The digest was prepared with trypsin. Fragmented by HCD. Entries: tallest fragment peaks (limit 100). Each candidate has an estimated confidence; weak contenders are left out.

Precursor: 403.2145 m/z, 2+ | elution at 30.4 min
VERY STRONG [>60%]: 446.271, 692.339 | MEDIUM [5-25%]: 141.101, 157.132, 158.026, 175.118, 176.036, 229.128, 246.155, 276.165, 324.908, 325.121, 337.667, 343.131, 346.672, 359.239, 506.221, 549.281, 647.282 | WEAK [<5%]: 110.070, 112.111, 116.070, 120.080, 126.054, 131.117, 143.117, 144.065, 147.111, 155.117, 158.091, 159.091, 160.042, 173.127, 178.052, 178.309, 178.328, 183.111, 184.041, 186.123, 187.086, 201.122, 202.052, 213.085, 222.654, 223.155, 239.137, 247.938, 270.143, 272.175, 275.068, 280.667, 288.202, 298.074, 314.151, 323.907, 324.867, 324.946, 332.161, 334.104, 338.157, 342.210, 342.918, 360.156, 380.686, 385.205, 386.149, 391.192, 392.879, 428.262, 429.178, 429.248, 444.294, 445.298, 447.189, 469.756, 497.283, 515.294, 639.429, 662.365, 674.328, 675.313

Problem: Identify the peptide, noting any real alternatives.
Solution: LDMSAIR
Confidence: 90%
Close rivals: LMDISAR [5%]
More than one sequence is compatible with the scan.

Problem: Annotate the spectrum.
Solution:
ion	m/z
y1-NH3	158.09
y1	175.12
a2	201.12
y2	288.20
a3	332.16
internal-DMS	334.10
y6-H2O²⁺	337.67
y6-NH3²⁺	338.16
y3-NH3	342.21
y6²⁺	346.67
y3	359.24
b3	360.16
y4-H2O	428.26
b4-H2O	429.18
y4-NH3	429.25
y4	446.27
b4	447.19
y6-H2O	674.33
y6-NH3	675.31
y6	692.34